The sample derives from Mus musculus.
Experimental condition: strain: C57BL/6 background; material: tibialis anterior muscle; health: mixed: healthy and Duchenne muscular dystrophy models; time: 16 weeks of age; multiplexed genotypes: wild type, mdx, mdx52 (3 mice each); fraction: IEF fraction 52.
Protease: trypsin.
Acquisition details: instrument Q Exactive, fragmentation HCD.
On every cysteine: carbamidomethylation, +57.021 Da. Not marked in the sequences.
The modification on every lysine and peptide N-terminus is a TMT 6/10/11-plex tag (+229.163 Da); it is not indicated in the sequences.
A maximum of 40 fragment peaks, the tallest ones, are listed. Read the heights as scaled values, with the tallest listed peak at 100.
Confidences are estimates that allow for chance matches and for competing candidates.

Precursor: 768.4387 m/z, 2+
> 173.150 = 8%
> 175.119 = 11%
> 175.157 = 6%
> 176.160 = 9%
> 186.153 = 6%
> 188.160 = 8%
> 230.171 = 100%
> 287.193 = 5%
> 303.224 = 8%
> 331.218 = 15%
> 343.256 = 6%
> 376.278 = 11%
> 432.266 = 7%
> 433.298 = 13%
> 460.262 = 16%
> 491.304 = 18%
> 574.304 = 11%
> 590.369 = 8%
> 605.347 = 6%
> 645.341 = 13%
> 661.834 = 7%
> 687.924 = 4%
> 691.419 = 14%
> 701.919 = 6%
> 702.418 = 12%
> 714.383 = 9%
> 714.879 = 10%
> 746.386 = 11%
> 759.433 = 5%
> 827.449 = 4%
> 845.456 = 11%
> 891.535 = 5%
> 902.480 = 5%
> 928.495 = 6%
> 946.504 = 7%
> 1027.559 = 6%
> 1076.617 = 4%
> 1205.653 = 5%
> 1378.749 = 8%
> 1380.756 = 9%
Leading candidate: TEGGATVTVKD
Match probability: 99%
PTMs: only the fixed ones; Elemental formula: C60[13C]8H116N14[15N]2O23; Mass error: +1.3 ppm; Share of listed intensity explained: 65%; Backbone bonds with an ion: 9 of 10; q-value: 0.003; Protein match: Myosin-4 (Myh4, Q5SX39); Protein's organism: Mus musculus
Explained peaks:
> 173.150 = 8% none
> 175.119 = 11% none
> 175.157 = 6% none
> 176.160 = 9% none
> 186.153 = 6% none
> 188.160 = 8% none
> 230.171 = 100% whole tag
> 287.193 = 5% none
> 303.224 = 8% a1
> 331.218 = 15% b1
> 343.256 = 6% none
> 376.278 = 11% none
> 432.266 = 7% a2
> 433.298 = 13% none
> 460.262 = 16% b2
> 491.304 = 18% y2
> 574.304 = 11% b4
> 590.369 = 8% y3
> 605.347 = 6% none
> 645.341 = 13% b5
> 661.834 = 7% none
> 687.924 = 4% none
> 691.419 = 14% y4
> 701.919 = 6% b10(2+)
> 702.418 = 12% none
> 714.383 = 9% none
> 714.879 = 10% none
> 746.386 = 11% b6
> 759.433 = 5% precursor-18(2+)
> 827.449 = 4% b7-18
> 845.456 = 11% b7
> 891.535 = 5% y6
> 902.480 = 5% none
> 928.495 = 6% b8-18
> 946.504 = 7% b8
> 1027.559 = 6% b9-18
> 1076.617 = 4% y9
> 1205.653 = 5% y10
> 1378.749 = 8% none
> 1380.756 = 9% none